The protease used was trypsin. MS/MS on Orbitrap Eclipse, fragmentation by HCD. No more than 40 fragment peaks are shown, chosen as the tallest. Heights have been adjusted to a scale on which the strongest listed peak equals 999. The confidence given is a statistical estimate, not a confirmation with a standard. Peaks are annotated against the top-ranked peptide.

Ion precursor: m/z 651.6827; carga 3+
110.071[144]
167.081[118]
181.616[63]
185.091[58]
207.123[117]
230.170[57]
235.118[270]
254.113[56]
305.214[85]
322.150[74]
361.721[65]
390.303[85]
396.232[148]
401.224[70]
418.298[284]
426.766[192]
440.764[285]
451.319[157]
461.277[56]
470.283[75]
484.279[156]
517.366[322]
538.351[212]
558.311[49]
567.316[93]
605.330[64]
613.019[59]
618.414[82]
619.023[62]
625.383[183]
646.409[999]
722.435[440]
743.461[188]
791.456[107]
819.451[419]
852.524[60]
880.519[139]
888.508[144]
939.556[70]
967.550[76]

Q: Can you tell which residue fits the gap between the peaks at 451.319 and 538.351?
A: The residue mass of serine (S) is 87.032, which matches the gap of 87.032.

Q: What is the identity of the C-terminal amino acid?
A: K, lysine.

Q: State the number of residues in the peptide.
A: Residue count: 12.

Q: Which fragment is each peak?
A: 110.07 is immonium H; 167.08 is SP-H2O internal; 185.09 is SP internal; 207.12 is PH-CO internal; 235.12 is PH internal; 305.21 is cleaved tag; 322.15 is PHS internal; 361.72 is y4²⁺; 390.30 is a1; 396.23 is y5-H3PO4²⁺; 418.30 is b1; 440.76 is b5²⁺; 451.32 is y1; 484.28 is b6²⁺; 517.37 is b2; 538.35 is y2; 567.32 is b8-H3PO4²⁺; 605.33 is y9-H3PO4²⁺; 618.41 is a3; 619.02 is precursor-H3PO4³⁺; 625.38 is y3; 646.41 is b3; 722.44 is y4; 743.46 is b4; 791.46 is y5-H3PO4; 852.52 is a5; 880.52 is b5; 888.51 is y6-H3PO4; 939.56 is a6; 967.55 is b6

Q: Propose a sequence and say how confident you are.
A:
1. (+304.21)-LVEPHSPS(+79.97)PSSK(+304.21) (99%)

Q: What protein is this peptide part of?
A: Zinc finger protein 609 (ZNF609, O15014), residues 571 to 582.